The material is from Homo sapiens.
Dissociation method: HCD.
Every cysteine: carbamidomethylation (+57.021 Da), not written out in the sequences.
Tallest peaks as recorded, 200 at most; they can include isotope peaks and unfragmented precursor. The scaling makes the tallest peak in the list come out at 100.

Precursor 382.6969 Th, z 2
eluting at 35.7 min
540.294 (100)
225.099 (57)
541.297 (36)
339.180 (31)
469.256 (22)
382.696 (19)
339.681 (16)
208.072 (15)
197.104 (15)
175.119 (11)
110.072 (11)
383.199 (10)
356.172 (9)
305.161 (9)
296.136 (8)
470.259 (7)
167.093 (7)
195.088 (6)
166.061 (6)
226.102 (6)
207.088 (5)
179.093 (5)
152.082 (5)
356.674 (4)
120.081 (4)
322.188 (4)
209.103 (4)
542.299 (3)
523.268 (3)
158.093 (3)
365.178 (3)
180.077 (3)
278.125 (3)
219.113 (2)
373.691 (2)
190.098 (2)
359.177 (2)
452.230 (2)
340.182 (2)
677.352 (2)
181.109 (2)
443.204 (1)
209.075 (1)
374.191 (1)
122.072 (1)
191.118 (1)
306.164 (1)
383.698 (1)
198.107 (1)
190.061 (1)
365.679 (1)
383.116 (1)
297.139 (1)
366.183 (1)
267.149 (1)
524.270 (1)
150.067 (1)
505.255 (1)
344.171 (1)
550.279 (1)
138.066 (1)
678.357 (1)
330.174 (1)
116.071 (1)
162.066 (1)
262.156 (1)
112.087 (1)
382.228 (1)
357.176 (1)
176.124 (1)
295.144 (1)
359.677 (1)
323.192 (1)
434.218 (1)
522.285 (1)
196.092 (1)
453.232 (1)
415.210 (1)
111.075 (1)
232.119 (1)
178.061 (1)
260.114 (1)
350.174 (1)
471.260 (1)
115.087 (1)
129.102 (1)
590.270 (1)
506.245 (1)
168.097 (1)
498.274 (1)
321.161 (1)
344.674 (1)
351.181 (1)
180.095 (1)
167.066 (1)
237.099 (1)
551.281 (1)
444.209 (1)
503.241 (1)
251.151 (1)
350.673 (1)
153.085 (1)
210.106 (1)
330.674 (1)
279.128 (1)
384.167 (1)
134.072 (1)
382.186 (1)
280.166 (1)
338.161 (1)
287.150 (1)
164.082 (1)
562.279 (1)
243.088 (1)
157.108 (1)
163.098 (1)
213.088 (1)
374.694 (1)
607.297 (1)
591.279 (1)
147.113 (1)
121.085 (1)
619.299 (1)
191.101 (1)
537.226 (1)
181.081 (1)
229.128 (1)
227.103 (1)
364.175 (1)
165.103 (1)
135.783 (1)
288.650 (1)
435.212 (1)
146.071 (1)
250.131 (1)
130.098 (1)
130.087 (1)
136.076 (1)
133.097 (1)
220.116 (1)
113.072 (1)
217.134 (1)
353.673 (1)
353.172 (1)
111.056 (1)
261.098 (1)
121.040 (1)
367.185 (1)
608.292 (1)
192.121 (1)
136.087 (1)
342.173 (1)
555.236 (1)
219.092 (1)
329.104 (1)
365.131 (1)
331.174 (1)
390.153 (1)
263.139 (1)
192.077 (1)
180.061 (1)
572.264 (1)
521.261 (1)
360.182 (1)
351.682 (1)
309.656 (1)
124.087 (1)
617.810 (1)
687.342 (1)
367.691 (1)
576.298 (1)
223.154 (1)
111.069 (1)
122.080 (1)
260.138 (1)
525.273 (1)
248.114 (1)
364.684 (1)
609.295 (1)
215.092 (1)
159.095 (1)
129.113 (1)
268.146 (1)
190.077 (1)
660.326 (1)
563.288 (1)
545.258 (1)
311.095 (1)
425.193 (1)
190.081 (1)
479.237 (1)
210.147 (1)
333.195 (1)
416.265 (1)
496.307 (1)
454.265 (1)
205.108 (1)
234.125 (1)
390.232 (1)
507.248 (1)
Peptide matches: {"SHAFFR": "99%"}
Mods: none | Precursor neutral mass: 763.379 Da | Order taken from the database: none
Peaks accounted for: 175.119 y1, 322.188 y2, 469.256 y3, 540.294 y4, 677.352 y5, 339.180 y5^2, 225.099 b2, 296.136 b3, 443.204 b4, 590.270 b5, 157.108 y1-H2O, 158.093 y1-NH3, 305.161 y2-NH3, 452.230 y3-NH3, 522.285 y4-H2O, 523.268 y4-NH3, 660.326 y5-NH3, 207.088 b2-H2O, 278.125 b3-H2O, 425.193 b4-H2O, 572.264 b5-H2O, 197.104 a2, 415.210 a4, 562.279 a5, 373.691 precursor-H2O^2, 382.696 precursor^2, 181.109 HA-CO internal, 191.118 AF-CO internal, 209.103 HA internal, 219.113 AF internal, 267.149 FF-CO internal, 295.144 FF internal, 356.172 HAF internal, 366.183 AFF internal, 503.241 HAFF internal, 110.072 H immonium, 112.087 R-NH3 immonium, 120.081 F immonium, 129.113 R immonium, 111.075 H immonium+i, 121.085 F immonium+i, 159.095 y1-NH3+i, 176.124 y1+i, 192.121 AF-CO internal+i, 198.107 a2+i, 210.106 HA internal+i, 220.116 AF internal+i, 226.102 b2+i, 227.103 b2+2i, 279.128 b3-H2O+i, 297.139 b3+i, 306.164 y2-NH3+i, 323.192 y2+i, 339.681 y5^2+i, 340.182 y5^2+2i, 357.176 HAF internal+i, 367.185 AFF internal+i, 374.191 precursor-H2O^2+i, 374.694 precursor-H2O^2+2i, 383.199 precursor^2+i, 383.698 precursor^2+2i, 444.209 b4+i, 453.232 y3-NH3+i, 470.259 y3+i, 471.260 y3+2i, 524.270 y4-NH3+i, 525.273 y4-NH3+2i, 541.297 y4+i, 542.299 y4+2i, 678.357 y5+i